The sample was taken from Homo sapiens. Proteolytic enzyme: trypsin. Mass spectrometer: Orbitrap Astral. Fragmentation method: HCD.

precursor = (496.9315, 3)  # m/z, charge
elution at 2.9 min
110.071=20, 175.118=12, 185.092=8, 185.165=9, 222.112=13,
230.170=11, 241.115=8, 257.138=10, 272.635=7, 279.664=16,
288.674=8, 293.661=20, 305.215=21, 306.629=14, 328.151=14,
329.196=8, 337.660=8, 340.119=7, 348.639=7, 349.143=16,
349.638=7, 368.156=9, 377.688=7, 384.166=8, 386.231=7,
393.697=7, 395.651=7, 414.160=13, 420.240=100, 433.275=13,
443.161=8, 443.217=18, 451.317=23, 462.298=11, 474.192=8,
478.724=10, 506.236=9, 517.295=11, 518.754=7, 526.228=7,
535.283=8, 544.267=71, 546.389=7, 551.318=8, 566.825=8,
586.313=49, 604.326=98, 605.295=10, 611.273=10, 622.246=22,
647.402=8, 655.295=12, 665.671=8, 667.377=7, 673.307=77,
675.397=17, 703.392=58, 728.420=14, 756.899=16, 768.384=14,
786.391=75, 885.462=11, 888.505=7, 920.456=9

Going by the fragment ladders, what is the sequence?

For the precursor at m/z 496.9315 in charge state 3+, the neutral mass is 1487.773 Da.

y-ion series, C-terminus onward, starting at 19.018 (water plus a proton):
y1 175.118: +156.100 = R
y3 443.217: +268.099 = a mass that would fit H + M
y4 544.267: +101.050 = T
y5 673.307: +129.040 = E
y6 786.391: +113.084 = L/I
y7 885.462: +99.071 = V
From the last y ion to the intact peptide (MH+): 603.32 = an unresolved gap

Starting from a proton (1.007), the b series reads from the N-terminus:
b1 420.240: +419.233 = D with the terminal +304.21
b2 517.295: +97.055 = P
b3 604.326: +87.031 = S
b4 703.392: +99.066 = V

The steps fix [TMTpro]-DPSVLET<gap 268.099>R, where a mass stands for residues that they leave open. Mass does not tell L from I, so L stands for either.

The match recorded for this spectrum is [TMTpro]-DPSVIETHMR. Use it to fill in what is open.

The gap of 268.099 is HM, calculated 268.099.
Total: 1487.773 Da calculated, 1487.773 Da from the precursor.

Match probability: 0.99
Peak identities: 175.118 y1 +R, 443.217 y3 +HM, 222.112 y3++, 544.267 y4 +T, 272.635 y4++, 673.307 y5 +E, 786.391 y6 +I, 393.697 y6++, 885.462 y7 +V, 535.283 y9++ +PS, 420.240 b1 +[TMTpro]-D, 517.295 b2 +P, 604.326 b3 +S, 703.392 b4 +V, 655.295 y5-H2O, 328.151 y5-H2O++, 768.384 y6-H2O, 586.313 b3-H2O, 675.397 a4, 185.092 int. PS, 368.156 int. ETH, 110.071 imm. H, 305.215 cleaved tag